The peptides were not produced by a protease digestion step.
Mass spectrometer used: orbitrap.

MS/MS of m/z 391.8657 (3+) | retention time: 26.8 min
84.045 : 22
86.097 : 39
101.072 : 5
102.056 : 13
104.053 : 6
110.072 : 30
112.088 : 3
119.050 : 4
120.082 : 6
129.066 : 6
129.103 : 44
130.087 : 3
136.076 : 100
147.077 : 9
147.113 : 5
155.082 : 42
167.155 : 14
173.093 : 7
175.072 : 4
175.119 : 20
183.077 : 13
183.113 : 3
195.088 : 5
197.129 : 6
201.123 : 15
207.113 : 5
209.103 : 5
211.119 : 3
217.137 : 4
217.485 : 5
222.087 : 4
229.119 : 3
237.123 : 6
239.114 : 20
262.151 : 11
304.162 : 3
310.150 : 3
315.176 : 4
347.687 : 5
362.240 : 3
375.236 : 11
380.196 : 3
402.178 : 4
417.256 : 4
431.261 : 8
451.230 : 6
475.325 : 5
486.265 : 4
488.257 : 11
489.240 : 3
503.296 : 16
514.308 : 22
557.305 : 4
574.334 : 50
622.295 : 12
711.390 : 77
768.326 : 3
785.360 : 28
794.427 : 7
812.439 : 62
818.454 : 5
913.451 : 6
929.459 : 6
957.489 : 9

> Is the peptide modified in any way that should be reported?
No modifications to list.

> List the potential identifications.
MLHYDPNKR - 95%

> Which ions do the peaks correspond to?
136.076 (immonium Y); 86.097 (immonium L/I); 110.072 (immonium H); 514.308 (y4+); 175.119 (y1+); 104.053 (immonium M); 929.459 (y7+); 417.256 (y3+); 217.137 (a2+); 315.176 (y5++); 112.088 (immonium R-NH3)
Probably mixed in: EAYTHAQISR, charge 3, m/z 392.53; its peaks: 262.151 (y2+); 375.236 (y3+); 503.296 (y4+); 574.334 (y5+); 711.390 (y6+); 812.439 (y7+)